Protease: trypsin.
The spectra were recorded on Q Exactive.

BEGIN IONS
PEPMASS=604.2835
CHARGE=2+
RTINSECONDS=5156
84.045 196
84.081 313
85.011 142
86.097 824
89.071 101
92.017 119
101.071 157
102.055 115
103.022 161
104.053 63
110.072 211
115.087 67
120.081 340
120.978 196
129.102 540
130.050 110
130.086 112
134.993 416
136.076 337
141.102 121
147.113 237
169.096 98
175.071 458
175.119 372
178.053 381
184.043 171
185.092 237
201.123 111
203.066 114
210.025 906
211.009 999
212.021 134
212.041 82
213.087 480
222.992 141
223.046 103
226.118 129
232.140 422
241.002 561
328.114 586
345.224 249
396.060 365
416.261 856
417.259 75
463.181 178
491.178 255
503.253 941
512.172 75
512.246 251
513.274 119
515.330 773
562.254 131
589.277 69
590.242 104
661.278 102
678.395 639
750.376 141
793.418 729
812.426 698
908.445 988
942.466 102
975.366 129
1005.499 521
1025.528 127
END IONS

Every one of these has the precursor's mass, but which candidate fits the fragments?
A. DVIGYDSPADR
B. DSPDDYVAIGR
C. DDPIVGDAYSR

Pick B, DSPDDYVAIGR. The matched b and y ions number 1 for A, 11 for B and 2 for C.

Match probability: 99%
Assigned peaks: {"908.445": "y8", "503.253": "y9 2+", "416.261": "y4", "86.097": "immonium L/I", "515.330": "y5", "793.418": "y7", "678.395": "y6", "328.114": "int. PDD", "1005.499": "y9", "213.087": "int. PD", "175.071": "a2", "232.140": "y2", "175.119": "y1", "136.076": "immonium Y", "491.178": "int. PDDY", "345.224": "y3", "185.092": "int. SP", "203.066": "b2", "590.242": "int. PDDYV", "661.278": "int. PDDYVA"}